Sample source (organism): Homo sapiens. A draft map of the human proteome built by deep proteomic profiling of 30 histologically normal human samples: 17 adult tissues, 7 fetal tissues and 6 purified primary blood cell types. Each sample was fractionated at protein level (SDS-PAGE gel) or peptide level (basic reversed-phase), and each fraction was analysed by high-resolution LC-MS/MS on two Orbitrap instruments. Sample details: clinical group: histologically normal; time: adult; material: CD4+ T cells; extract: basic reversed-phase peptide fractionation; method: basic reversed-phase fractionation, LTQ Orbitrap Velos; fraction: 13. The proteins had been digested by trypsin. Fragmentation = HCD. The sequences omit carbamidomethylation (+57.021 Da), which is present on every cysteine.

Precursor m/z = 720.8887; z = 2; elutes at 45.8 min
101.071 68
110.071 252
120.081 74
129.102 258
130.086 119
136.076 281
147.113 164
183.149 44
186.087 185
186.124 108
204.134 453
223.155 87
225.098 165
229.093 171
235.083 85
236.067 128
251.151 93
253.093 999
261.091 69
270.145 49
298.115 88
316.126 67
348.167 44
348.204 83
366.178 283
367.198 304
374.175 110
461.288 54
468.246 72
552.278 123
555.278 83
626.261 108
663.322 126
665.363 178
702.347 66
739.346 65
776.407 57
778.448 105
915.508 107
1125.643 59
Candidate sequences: {"[Carbamyl]-GQSPLHILGQYGK": 0.99}
Mods: carbamylation on the N-terminus; Formula: C64H101N19O19; Calculated mass: 1439.7521 Da; Precursor error: +7.4 ppm; Matched intensity: 60%; Backbone bonds with an ion: 9 of 12; From protein: Rabankyrin-5 (ANKFY1, Q9P2R3); Protein positions: 1006-1018; Observed mass: 1439.763 Da; Residues whose order the peaks leave open: G1-Q2, P4-L5, G9-Q10
Fragment matches: 204.134 is y2+, 367.198 is y3+, 136.076 is Imm-Y, 129.102 is y1-H2O+, 110.071 is Imm-H, 186.087 is internal-GQ, 665.363 is y6+, 229.093 is b2+, 147.113 is y1+, 663.322 is b6+, 552.278 is y5+, 130.086 is y1-NH3+, 186.124 is y2-H2O+, 915.508 is y8+, 778.448 is y7+, 251.151 is internal-LH, 298.115 is b3-H2O+, 223.155 is internal-LH-CO, 348.204 is internal-PLH, 101.071 is Imm-Q, 316.126 is b3+, 1125.643 is y10+, 776.407 is b7+, 461.288 is internal-PLHI